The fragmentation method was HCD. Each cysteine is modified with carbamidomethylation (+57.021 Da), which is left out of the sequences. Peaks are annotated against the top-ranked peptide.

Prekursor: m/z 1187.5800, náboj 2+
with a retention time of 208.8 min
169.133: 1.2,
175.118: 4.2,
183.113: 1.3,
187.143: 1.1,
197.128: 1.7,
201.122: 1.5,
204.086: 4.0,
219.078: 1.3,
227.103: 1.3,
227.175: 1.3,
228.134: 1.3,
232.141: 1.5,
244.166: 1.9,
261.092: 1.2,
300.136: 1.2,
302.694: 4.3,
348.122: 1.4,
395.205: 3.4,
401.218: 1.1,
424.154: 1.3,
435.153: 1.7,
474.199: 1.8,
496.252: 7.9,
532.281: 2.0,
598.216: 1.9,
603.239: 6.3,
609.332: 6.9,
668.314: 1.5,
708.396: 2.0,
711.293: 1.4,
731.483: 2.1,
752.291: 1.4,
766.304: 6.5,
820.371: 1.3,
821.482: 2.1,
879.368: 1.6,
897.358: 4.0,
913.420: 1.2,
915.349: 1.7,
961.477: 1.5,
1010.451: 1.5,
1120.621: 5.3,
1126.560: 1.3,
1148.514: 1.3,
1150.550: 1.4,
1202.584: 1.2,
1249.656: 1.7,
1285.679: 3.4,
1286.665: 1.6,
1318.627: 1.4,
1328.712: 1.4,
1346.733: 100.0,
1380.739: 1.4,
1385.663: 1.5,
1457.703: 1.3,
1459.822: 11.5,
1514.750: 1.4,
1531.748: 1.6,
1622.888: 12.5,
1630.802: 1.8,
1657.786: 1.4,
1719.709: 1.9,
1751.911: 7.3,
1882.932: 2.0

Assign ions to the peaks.
175.118 → y(1)
232.141 → y(2)
395.205 → y(3)
496.252 → y(4)
609.332 → y(5)
708.396 → y(6)
821.482 → y(7)
1120.621 → y(10)
1249.656 → y(11)
1346.733 → y(12)
1459.822 → y(13)
1622.888 → y(14)
1751.911 → y(15)
1882.932 → y(16)
219.078 → b(2)
752.291 → b(7)
915.349 → b(8)
1328.712 → y(12)-H2O
300.136 → b(3)-H2O
474.199 → b(5)-H2O
897.358 → b(8)-H2O
1010.451 → b(9)-H2O
227.103 → internal-PE
227.175 → internal-IL
348.122 → internal-SME
424.154 → internal-MEY
435.153 → internal-SSME

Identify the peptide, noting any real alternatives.
MSVSSMEYIPEGEILVITYGR
Confidence: 99%
Other contenders: -

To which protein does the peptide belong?
Serine-threonine kinase receptor-associated protein (STRAP, Q9Y3F4), residues 184 to 204.